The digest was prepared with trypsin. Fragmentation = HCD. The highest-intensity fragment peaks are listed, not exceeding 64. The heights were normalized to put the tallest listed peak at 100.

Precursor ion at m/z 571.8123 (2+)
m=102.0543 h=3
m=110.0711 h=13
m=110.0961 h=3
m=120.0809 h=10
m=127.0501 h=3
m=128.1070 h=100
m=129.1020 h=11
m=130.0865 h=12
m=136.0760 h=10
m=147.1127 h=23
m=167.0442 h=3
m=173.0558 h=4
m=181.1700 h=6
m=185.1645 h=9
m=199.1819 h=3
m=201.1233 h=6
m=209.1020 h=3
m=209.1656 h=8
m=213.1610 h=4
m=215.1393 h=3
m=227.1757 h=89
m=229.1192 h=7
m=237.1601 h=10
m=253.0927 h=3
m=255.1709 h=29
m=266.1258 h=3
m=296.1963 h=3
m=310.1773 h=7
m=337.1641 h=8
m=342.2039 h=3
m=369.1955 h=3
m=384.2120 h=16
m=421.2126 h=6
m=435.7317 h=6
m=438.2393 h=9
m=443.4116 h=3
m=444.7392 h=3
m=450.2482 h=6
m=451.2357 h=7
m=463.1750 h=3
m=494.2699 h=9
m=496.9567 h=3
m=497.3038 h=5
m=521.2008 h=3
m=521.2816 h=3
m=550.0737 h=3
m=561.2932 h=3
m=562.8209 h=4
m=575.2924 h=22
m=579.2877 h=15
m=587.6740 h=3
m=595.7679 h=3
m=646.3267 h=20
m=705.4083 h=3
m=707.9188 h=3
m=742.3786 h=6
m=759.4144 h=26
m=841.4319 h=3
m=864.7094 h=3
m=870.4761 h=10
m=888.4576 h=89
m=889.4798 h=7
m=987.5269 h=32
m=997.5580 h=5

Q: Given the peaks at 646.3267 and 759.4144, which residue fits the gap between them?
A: Gap of 113.0877 observed, consistent with residue mass 113.0841 for leucine or isoleucine (L/I).

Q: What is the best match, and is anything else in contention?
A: [Acetyl]-LVELAHQYK (99%)

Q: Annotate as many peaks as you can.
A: 147.1127 is y1 +K | 310.1773 is y2 +Y | 438.2393 is y3 +Q | 575.2924 is y4 +H | 646.3267 is y5 +A | 759.4144 is y6 +L | 888.4576 is y7 +E | 444.7392 is y7++ | 987.5269 is y8 +V | 494.2699 is y8++ | 255.1709 is b2 +[Acetyl]-LV | 384.2120 is b3 +E | 497.3038 is b4 +L | 129.1020 is y1-H2O | 130.0865 is y1-NH3 | 421.2126 is y3-NH3 | 742.3786 is y6-NH3 | 435.7317 is y7-H2O++ | 237.1601 is b2-H2O | 128.1070 is a1 | 227.1757 is a2 | 201.1233 is internal VE-CO | 209.1020 is internal AH | 229.1192 is internal VE | 266.1258 is internal HQ | 337.1641 is internal AHQ | 342.2039 is internal VEL | 450.2482 is internal LAHQ | 102.0543 is Imm-E | 110.0711 is Imm-H | 136.0760 is Imm-Y